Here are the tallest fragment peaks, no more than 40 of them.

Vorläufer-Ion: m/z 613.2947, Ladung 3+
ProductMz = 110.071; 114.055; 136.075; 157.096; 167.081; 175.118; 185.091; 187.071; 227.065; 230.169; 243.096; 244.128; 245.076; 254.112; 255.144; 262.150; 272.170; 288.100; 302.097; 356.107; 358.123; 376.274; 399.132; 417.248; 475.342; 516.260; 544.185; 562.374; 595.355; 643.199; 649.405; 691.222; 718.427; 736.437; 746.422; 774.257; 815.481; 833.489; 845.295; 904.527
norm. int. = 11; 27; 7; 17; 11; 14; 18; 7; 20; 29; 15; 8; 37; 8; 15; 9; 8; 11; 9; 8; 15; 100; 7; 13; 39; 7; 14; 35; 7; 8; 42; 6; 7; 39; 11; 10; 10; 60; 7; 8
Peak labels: 376.274: y1 +K(tmt), 475.342: y2 +V, 562.374: y3 +S, 649.405: y4 +S, 736.437: y5 +S, 833.489: y6 +P, 417.248: y6 2+, 904.527: y7 +A, 114.055: b1 +(ac)-A, 243.096: b2 +E, 358.123: b3 +D, 544.185: b5 +EG, 691.222: b6 +M(ox), 718.427: y5-H2O, 815.481: y6-H2O, 774.257: b7-H2O, 845.295: b8-H2O, 157.096: int PS-CO, 167.081: int PS-H2O, 185.091: int PS, 187.071: int EG, 227.065: int ED-H2O, 244.128: int TAA, 245.076: int ED, 302.097: int DEG, 230.169: whole tag
Best match: (ac)-AEDEGM(ox)TAAAPSSSVK(tmt)
How sure: very high
Other possibilities: none
Molecular formula: C72[13C]4H125N18[15N]O31S
Calculated monoisotopic mass: 1836.8614 Da
Mass error: +0.5 ppm
Matched intensity: 82%
Bond coverage: 12 of 15
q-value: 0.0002
Observed mass: 1836.862 Da
Order not shown by the fragments: E4-G5, T7-A9

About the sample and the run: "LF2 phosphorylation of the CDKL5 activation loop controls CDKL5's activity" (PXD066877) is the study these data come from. The material is from Chlamydomonas reinhardtii. Flagella proteins separated by SDS-PAGE, in-gel trypsin digestion, TMT 6-plex labelling, high-pH reversed-phase fractionation (8 fractions) or Fe-NTA phosphopeptide enrichment; nanoLC C18 on Q Exactive Plus or Orbitrap Fusion. Experimental condition: method: TMT 6-plex, Q Exactive Plus. Digestion: trypsin. Fragmentation method: HCD.